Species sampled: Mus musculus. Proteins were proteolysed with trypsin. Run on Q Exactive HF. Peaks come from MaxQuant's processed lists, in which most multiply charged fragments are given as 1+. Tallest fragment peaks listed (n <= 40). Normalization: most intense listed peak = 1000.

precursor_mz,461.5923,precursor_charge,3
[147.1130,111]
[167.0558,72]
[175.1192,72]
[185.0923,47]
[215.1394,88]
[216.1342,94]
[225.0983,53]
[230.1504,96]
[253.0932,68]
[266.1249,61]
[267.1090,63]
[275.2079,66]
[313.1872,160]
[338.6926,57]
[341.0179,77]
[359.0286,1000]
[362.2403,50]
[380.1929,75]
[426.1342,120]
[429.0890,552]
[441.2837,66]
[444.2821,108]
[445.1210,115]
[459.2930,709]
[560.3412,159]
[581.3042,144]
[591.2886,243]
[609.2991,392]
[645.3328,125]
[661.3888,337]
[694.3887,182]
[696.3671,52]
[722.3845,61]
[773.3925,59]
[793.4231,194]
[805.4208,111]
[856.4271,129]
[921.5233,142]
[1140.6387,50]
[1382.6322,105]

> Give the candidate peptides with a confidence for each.
IEHQTITTPSKK (99%)

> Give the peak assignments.
147.1130 (y1), 185.0923 (int. PS), 215.1394 (a2), 216.1342 (int. SK), 230.1504 (y4^2), 266.1249 (int. HQ), 267.1090 (int. EH), 275.2079 (y2), 313.1872 (int. PSK), 362.2403 (y3), 380.1929 (b3), 441.2837 (y4-H2O), 459.2930 (y4), 560.3412 (y5), 581.3042 (a5), 591.2886 (b5-H2O), 609.2991 (b5), 661.3888 (y6), 694.3887 (a6), 722.3845 (b6), 805.4208 (b7-H2O), 1140.6387 (y10)

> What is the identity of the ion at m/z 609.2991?
The peak at m/z 609.2991 is the ion b5, which here means the first 5 residues (IEHQT), charge 1+.

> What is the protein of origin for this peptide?
Replication factor C subunit 3 (Rfc3, Q8R323), residues 69 to 80.

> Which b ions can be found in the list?
b3, b5 and b6.

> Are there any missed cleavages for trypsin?
The count is 1, after K11.